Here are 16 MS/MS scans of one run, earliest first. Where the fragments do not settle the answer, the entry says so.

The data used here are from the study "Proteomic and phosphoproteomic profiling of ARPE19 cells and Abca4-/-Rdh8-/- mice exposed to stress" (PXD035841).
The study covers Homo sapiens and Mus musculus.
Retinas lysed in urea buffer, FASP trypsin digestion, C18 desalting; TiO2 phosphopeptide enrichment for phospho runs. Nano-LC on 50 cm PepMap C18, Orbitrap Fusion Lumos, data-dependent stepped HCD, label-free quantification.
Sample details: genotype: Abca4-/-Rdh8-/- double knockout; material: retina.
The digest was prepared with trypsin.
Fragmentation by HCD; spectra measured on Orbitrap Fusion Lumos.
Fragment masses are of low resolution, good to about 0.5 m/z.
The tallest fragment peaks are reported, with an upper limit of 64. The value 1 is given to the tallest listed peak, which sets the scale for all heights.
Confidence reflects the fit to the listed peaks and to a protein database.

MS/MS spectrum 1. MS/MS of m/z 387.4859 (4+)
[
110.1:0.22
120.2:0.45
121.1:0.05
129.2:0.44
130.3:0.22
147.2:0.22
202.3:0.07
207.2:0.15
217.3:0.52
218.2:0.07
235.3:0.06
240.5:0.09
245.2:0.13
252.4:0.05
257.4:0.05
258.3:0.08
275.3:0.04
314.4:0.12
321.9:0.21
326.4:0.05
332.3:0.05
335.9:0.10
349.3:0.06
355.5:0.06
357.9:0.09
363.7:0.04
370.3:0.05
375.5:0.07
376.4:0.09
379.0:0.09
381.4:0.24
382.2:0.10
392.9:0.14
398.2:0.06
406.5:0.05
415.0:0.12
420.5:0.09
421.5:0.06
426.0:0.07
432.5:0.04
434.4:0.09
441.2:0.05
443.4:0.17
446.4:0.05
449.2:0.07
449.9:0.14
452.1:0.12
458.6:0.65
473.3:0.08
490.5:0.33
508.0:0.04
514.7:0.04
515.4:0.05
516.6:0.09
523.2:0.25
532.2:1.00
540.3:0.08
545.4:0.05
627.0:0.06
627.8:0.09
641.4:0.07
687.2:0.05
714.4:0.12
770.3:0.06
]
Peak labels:
- 147.2: y1 +K
- 240.5: y7^3
- 258.3: b2 +EK
- 545.4: b5 +VST
- 415.0: b8^2 +AVL
- 458.6: b9^2 +S
- 129.2: y1-H2O
Best hit: EKVSTAVLSITAKAK at M+1 - 0.45

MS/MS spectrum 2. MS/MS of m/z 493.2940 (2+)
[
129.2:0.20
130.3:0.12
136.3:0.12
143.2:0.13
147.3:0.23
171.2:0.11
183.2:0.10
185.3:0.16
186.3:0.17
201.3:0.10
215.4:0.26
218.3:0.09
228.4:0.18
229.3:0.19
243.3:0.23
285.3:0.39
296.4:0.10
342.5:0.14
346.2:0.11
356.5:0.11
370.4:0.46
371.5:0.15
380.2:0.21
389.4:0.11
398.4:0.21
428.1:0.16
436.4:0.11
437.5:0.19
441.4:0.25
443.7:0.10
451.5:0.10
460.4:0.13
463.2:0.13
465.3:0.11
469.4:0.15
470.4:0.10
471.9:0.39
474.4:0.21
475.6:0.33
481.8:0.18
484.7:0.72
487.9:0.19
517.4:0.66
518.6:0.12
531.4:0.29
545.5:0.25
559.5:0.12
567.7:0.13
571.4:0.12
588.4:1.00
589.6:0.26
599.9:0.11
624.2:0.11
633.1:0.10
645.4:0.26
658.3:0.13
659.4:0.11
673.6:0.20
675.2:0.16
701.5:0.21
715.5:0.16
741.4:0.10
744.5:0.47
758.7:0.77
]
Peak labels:
- 147.3: y1 +K
- 218.3: y2 +A
- 389.4: y3 +K[Carbamyl]
- 460.4: y4 +A
- 517.4: y5 +G
- 588.4: y6 +A
- 701.5: y7 +L
- 758.7: y8 +G
- 228.4: b3 +GGL
- 285.3: b4 +G
- 398.4: b5 +L
- 469.4: b6 +A
- 129.2: y1-H2O
- 201.3: y2-NH3
- 451.5: b6-H2O
- 484.7: precursor-H2O^2
- 518.6: y5 M+1
- 589.6: y6 M+1
Best hit: GGLGLAGAK[Carbamyl]AK - 0.90

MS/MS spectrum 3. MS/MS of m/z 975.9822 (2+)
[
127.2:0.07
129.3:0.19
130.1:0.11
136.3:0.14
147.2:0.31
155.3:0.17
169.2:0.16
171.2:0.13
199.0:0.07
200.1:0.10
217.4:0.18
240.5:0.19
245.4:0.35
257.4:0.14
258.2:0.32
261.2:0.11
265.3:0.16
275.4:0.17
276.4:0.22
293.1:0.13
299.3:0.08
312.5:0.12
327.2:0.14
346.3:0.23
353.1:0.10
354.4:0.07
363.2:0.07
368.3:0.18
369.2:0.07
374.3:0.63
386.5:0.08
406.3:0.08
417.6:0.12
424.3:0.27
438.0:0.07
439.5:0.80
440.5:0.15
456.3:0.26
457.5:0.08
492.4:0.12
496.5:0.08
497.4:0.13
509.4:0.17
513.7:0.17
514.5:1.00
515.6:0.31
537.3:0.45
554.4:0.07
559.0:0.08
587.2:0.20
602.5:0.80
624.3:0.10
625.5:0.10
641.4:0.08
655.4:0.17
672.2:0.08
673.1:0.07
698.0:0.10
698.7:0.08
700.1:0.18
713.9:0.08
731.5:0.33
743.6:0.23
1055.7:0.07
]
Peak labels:
- 147.2: y1 +K
- 275.4: y2 +Q
- 346.3: y3 +A
- 417.6: y4 +A
- 514.5: y5 +P
- 743.6: y7 +TQ
- 199.0: b2 +TP
- 353.1: b4 +GP
- 537.3: b6 +PS
- 624.3: b7 +S
- 129.3: y1-H2O
- 257.4: y2-H2O
- 258.2: y2-NH3
- 496.5: y5-H2O
- 497.4: y5-NH3
- 171.2: a2
- 509.4: a6
- 515.6: y5 M+1
Best hit: TPGPPSSQGSPVDTQPAAQK at M+1 - 0.90

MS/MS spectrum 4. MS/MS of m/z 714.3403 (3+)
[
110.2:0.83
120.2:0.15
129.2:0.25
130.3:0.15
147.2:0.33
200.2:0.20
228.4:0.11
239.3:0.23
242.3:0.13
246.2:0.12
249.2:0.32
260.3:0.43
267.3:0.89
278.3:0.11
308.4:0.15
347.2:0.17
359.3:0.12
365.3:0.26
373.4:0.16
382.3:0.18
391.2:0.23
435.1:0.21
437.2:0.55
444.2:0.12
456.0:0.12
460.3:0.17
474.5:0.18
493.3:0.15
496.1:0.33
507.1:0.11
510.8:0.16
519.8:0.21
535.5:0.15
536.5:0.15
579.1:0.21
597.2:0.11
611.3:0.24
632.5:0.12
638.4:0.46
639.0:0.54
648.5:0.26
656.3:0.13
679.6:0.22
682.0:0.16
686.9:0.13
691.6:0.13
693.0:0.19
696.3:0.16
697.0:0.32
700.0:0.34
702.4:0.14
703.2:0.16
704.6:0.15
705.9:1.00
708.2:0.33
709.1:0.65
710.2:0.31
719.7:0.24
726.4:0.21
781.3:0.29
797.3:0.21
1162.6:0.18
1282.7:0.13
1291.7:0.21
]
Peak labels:
- 246.2: y2 +AR
- 359.3: y3 +I
- 496.1: y4 +H
- 611.3: y5 +D
- 726.4: y6 +D
- 797.3: y7 +A
- 679.6: y13^2
- 781.3: y15^2 +GF
- 639.0: y18^3 +HQS
- 365.3: b3 +NLH
- 493.3: b4 +Q
- 536.5: b10^2
- 347.2: b3-H2O
- 200.2: a2
- 110.2: imm(H)
- 120.2: imm(F)
Best hit: NLHQSGFSLSGSQ[Deamidated]ADDHIAR - 0.80 / NLHQSGFSLSGSQADDHIAR at M+1 - 0.10
Either deamidation, or the instrument picked a heavier isotope.

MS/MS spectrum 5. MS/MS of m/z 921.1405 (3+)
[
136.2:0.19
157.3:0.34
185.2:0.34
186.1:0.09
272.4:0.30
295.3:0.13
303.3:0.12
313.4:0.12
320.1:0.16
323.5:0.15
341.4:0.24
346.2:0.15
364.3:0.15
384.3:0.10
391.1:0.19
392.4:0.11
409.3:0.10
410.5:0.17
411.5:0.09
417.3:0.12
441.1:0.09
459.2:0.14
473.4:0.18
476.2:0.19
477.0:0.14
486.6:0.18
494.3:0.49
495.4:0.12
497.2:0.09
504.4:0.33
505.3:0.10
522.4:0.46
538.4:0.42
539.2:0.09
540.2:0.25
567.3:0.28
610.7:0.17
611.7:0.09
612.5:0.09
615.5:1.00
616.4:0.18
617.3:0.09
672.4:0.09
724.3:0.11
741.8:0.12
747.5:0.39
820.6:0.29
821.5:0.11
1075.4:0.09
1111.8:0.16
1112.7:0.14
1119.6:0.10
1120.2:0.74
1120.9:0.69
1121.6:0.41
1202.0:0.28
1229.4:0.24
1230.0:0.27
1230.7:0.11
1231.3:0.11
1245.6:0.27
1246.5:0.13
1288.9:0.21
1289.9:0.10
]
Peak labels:
- 473.4: y4
- 820.6: y7 +PLH
- 538.4: y10^2 +PSA
- 1230.0: y12 +PG
- 615.5: y12^2
- 672.4: y13^2 +N
- 1120.2: y23^2
- 747.5: y23^3
- 1202.0: y24^2 +Y
- 1288.9: y26^2 +SS
- 185.2: b2 +LA
- 522.4: b5 +SSY
- 341.4: b4-H2O
- 504.4: b5-H2O
- 157.3: a2
- 272.4: y2 or b3
- 136.2: imm(Y)
- 505.3: b5-H2O M+1
- 821.5: y7 M+1
Best hit: LASSYPSQAGVALTANPGPSAPLHSNPR at M+1 - 0.75 / LASSYPSQ[Deamidated]AGVALTANPGPSAPLHSNPR - 0.05

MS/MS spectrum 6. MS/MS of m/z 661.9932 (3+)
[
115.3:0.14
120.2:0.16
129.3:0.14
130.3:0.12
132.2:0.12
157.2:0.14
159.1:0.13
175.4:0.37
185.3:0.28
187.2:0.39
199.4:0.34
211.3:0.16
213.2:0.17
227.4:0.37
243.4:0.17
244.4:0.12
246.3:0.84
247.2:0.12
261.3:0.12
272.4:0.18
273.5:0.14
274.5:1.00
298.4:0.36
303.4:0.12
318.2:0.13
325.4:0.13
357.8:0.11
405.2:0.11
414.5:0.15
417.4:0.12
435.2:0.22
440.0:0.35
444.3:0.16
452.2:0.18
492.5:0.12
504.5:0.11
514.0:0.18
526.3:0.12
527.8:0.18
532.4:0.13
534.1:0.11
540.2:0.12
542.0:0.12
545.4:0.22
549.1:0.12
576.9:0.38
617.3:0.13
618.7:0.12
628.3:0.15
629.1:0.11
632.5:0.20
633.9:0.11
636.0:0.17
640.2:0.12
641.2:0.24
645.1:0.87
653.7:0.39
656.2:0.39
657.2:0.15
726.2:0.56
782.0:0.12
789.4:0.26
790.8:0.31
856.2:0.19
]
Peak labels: nothing assigned
Best hit: no reliable match

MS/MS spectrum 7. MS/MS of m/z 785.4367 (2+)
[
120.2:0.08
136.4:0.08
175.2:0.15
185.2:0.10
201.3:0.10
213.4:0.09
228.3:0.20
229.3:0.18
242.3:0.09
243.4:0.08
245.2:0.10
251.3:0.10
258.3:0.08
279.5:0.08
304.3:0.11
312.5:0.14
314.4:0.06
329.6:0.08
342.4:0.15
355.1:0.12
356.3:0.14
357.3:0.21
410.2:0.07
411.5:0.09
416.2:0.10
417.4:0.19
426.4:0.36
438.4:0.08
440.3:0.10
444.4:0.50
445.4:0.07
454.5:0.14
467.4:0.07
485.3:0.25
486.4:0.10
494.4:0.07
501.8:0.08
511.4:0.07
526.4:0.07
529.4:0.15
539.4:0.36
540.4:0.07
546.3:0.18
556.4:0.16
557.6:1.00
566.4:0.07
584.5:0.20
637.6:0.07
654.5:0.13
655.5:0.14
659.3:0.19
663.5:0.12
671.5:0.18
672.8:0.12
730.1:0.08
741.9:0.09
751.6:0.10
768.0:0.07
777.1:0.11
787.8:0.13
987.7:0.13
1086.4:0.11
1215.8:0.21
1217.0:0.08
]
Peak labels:
- 175.2: y1 +R
- 417.4: y3 +Q[Deamidated]L
- 546.3: y4 +E
- 584.5: b5
- 655.5: b6 +A
- 529.4: y4-NH3
- 438.4: b4-H2O
- 566.4: b5-H2O
- 637.6: b6-H2O
- 556.4: a5
Best hit: VVQEKAQLQEQ[Deamidated]LR - 0.80 / VVQEKAQLQ[Deamidated]EQLR - 0.05
These differ only in where the modification sits.

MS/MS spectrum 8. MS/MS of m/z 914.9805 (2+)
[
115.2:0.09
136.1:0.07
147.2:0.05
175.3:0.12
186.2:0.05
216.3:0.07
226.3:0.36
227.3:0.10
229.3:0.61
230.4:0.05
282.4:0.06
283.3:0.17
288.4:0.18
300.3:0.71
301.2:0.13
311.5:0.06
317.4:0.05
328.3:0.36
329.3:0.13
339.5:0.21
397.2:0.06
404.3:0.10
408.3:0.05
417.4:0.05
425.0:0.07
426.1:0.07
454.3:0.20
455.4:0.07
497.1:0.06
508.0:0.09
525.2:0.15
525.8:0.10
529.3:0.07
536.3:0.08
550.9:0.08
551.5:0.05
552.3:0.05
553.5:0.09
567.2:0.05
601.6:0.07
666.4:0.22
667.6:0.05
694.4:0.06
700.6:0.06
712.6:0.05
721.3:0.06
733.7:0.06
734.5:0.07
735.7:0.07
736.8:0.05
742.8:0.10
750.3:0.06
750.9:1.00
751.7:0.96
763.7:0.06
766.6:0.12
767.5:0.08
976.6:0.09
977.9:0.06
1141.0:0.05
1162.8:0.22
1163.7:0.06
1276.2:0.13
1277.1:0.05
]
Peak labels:
- 147.2: y1 +K
- 317.4: y3 +GL
- 404.3: y4 +S
- 551.5: y5 +F
- 766.6: y7 +SQ
- 976.6: y9 +PI
- 1162.8: y11 +DA
- 750.9: y14^2 +PQL
- 115.2: b2 +GG
- 229.3: b3 +N
- 328.3: b4 +V
- 553.5: b6 +PQ
- 666.4: b7 +L
- 311.5: b4-NH3
- 408.3: b5-NH3
- 536.3: b6-NH3
- 763.7: b8-H2O
- 300.3: a4 or y3-NH3
- 667.6: b7 M+1
- 1163.7: y11 M+1
Best hit: GGNVPQLDAPISQFSGLK at M+1 - 0.85

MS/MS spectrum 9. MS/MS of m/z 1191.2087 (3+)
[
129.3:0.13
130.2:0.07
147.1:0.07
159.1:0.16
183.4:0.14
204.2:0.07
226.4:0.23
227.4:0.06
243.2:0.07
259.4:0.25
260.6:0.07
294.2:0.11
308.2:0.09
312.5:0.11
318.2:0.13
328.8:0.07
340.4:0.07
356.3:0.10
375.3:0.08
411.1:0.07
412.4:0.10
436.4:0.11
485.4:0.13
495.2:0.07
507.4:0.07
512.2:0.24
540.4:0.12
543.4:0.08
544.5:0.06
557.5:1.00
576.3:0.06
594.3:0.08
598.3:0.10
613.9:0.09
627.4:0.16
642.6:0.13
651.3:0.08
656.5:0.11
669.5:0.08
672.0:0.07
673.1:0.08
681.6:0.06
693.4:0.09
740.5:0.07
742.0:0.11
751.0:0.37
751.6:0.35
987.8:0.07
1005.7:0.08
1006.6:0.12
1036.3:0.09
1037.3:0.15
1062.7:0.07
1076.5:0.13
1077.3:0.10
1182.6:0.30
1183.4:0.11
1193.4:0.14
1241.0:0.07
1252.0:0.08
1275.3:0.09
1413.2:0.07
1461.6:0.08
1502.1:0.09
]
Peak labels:
- 147.1: y1 +K
- 557.5: y5
- 1076.5: y10
- 751.0: y14^2
- 436.4: b3 +KFC[Carbamidomethyl]
- 507.4: b4 +A
- 594.3: b5 +S
- 651.3: b6 +G
- 1036.3: b18^2
- 129.3: y1-H2O
- 540.4: y5-NH3
- 1062.7: y19-H2O^2
- 259.4: b2-NH3
- 576.3: b5-H2O
- 159.1: imm(W)
Best hit: KFC[Carbamidomethyl]ASGPYGGEDC[Carbamidomethyl]PQWMVPITISTSEDPNQAK at M+1 - 0.85

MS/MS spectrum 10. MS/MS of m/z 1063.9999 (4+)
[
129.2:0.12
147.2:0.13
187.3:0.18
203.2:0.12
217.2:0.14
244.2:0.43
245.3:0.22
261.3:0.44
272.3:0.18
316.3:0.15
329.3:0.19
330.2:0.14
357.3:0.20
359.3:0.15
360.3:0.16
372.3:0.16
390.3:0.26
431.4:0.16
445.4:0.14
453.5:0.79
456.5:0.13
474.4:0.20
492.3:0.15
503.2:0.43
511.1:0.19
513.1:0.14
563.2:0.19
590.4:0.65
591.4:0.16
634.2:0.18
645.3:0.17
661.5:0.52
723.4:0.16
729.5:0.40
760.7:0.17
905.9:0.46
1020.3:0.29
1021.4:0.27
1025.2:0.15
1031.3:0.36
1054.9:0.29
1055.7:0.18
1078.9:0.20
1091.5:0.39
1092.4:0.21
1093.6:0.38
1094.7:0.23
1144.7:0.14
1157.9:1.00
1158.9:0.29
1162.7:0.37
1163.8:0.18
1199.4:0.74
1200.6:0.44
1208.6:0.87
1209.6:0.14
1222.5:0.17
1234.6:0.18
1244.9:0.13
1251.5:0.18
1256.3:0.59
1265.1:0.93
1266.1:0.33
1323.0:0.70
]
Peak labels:
- 147.2: y1 +K
- 261.3: y2 +N
- 390.3: y3 +E
- 503.2: y4 +L
- 590.4: y5 +S
- 661.5: y6 +A
- 453.5: y8^2 +PF
- 511.1: y9^2 +D
- 1091.5: y10 +A
- 1162.7: y11 +A
- 244.2: b3 +GGE
- 357.3: b4 +L
- 723.4: b7 +PLR
- 1093.6: b20^2
- 729.5: b20^3
- 1157.9: b21^2 +Q[Deamidated]
- 1208.6: b22^2 +T
- 1265.1: b23^2 +I
- 1323.0: b24^2 +D
- 1031.3: b29^3
- 1078.9: b31^3 +AA
- 129.2: y1-H2O
- 372.3: y3-H2O
- 1144.7: y11-H2O
- 1256.3: b23-H2O^2
- 329.3: a4
- 591.4: y5 M+1
- 1092.4: y10 M+1
- 1163.8: y11 M+1
Best hit: GGELPLRPDFFGPSQEHSAYQ[Deamidated]TIDSSSDAAADPFASLENK - 0.20 / GGELPLRPDFFGPSQEHSAYQTIDSSSDAAADPFASLENK at M+1 - 0.10 / GGELPLRPDFFGPSQ[Deamidated]EHSAYQTIDSSSDAAADPFASLENK - 0.10

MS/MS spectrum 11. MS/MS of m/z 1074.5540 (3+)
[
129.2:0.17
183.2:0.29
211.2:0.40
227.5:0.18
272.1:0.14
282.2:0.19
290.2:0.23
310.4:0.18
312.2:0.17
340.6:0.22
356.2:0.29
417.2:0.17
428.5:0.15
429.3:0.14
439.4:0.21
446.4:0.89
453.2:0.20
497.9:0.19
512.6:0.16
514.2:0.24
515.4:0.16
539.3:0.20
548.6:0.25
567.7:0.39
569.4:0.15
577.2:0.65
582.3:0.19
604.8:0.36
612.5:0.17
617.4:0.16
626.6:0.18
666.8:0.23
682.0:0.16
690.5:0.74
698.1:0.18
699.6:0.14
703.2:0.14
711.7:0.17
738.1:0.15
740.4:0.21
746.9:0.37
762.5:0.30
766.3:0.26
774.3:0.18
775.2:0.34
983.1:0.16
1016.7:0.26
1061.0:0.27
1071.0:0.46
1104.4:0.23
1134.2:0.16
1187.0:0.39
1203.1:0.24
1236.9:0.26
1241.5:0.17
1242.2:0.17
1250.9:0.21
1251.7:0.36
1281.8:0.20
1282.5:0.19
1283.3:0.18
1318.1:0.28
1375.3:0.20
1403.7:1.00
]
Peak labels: nothing assigned
Best hit: unassigned

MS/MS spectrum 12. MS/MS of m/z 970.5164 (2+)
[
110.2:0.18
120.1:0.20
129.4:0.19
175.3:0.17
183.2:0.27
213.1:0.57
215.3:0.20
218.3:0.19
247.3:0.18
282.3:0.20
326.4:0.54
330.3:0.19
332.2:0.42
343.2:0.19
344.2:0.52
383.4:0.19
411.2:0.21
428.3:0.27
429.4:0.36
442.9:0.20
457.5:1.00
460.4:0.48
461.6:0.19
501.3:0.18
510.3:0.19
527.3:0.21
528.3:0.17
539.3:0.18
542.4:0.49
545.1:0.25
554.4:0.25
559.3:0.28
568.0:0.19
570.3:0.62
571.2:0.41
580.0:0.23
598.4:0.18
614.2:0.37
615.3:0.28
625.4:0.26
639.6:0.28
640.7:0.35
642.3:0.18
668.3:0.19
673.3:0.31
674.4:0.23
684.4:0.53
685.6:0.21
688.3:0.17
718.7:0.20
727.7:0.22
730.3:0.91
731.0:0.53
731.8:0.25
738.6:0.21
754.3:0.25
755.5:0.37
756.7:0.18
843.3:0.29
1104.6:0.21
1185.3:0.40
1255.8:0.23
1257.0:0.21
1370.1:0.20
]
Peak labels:
- 218.3: y2 +AK
- 332.2: y3 +N
- 460.4: y4 +Q
- 559.3: y5 +V
- 673.3: y6 +N
- 730.3: y7 +G
- 843.3: y8 +L
- 1255.8: y12
- 326.4: b3 +LPD
- 457.5: b4 +M
- 570.3: b5 +L
- 684.4: b6 +N
- 755.5: b7 +A
- 183.2: a2
- 429.4: a4
- 542.4: a5 or y5-NH3
- 461.6: y4 M+1
- 1257.0: y12 M+1
Best hit: LPDMLNAEIVLGNVQNAK at M+1 - 0.75 / LPDMLN[Deamidated]AEIVLGNVQNAK - 0.10

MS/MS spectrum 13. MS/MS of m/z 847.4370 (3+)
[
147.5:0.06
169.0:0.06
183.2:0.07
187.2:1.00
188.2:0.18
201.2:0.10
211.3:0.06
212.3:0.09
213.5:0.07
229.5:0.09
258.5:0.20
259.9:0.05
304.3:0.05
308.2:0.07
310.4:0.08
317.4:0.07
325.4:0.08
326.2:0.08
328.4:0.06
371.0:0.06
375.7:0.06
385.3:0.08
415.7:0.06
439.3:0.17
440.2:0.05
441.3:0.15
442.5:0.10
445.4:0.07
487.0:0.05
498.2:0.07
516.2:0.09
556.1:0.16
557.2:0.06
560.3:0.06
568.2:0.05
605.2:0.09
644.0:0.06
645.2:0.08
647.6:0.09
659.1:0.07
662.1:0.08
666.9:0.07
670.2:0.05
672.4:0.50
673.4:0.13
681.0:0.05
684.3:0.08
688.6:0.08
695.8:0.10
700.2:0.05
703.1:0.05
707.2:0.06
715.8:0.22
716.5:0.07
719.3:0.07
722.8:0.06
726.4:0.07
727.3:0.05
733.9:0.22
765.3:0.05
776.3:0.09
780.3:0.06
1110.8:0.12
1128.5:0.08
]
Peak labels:
- 317.4: y3 +GLK
- 445.4: y4 +Q
- 560.3: y5 +D
- 688.6: y6 +Q
- 666.9: y12^2
- 715.8: y13^2 +P
- 304.3: b2 +RF
- 201.2: b3^2 +P
- 516.2: b4 +D
- 672.4: b6 +GV
- 385.3: b7^2 +P
- 1110.8: b10 +LLD
- 556.1: b10^2
- 776.3: b14^2
- 673.4: b6 M+1
Best hit: RFPDGVPLLDPIDDMGIQDQGLK at M+1 - 0.90

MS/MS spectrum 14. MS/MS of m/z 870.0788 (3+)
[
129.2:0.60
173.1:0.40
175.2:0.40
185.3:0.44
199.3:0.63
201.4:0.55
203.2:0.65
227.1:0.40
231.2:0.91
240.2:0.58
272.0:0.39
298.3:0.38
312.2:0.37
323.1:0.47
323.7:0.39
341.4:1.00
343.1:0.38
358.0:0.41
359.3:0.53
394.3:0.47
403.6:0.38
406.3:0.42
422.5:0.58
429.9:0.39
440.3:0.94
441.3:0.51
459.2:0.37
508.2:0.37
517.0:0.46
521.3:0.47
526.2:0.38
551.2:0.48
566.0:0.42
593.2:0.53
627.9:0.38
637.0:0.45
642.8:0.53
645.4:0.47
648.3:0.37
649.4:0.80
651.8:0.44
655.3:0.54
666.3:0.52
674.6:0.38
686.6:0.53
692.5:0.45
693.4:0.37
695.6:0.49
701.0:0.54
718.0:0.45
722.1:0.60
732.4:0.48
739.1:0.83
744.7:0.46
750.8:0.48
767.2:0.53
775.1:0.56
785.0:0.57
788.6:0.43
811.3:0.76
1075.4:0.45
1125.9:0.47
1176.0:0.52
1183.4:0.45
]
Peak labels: nothing assigned
Best hit: none found

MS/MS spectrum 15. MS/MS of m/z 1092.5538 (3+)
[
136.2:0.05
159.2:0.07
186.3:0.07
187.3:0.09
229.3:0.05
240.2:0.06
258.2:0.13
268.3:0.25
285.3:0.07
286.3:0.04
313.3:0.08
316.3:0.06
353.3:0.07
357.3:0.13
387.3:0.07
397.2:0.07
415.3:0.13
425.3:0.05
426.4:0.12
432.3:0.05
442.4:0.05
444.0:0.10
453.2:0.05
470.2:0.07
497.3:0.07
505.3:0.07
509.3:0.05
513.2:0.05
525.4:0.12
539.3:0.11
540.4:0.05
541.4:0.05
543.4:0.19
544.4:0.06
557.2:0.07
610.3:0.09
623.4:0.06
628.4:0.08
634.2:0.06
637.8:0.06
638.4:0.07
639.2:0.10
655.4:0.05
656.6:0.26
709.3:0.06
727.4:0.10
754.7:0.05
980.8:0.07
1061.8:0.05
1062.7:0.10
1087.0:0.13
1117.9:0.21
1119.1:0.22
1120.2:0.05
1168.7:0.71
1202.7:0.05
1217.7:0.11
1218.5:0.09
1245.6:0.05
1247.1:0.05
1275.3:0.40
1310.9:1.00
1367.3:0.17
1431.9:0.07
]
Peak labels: nothing assigned
Best hit: unidentified

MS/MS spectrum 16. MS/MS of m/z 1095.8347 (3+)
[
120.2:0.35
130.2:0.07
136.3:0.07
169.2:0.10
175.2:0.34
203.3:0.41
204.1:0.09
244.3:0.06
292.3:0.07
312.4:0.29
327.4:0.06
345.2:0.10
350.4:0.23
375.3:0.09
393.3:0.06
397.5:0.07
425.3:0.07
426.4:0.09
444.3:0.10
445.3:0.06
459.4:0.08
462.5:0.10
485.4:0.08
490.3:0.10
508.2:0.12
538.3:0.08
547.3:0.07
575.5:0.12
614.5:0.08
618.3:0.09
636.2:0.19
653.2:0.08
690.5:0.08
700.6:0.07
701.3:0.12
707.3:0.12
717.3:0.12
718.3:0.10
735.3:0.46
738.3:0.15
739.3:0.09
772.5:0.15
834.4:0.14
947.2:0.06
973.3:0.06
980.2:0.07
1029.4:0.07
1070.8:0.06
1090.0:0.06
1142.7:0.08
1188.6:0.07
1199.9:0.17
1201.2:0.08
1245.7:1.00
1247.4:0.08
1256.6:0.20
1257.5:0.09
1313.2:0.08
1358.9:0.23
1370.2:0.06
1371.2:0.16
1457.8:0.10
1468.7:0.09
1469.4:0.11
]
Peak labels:
- 175.2: y1 +R
- 375.3: y3 +SL
- 462.5: y4 +S
- 575.5: y5 +L
- 738.3: y6 +Y
- 701.3: y12^2
- 1142.7: y19^2
- 1199.9: y20^2 +D
- 1256.6: y21^2 +L
- 1313.2: y22^2 +L
- 1468.7: y25^2 +PVD
- 203.3: b2 +MA
- 350.4: b3 +F
- 444.3: y4-H2O or b8^2
- 1090.0: precursor-H2O^3
- 120.2: imm(F)
- 136.3: imm(Y)
- 739.3: y6 M+1
Best hit: MAFPVDLLDNC[Carbamidomethyl]THEELEN[Deamidated]SSEDYLSSLR - 0.45 / MAFPVDLLDN[Deamidated]C[Carbamidomethyl]THEELENSSEDYLSSLR - 0.25
These differ only in where the modification sits.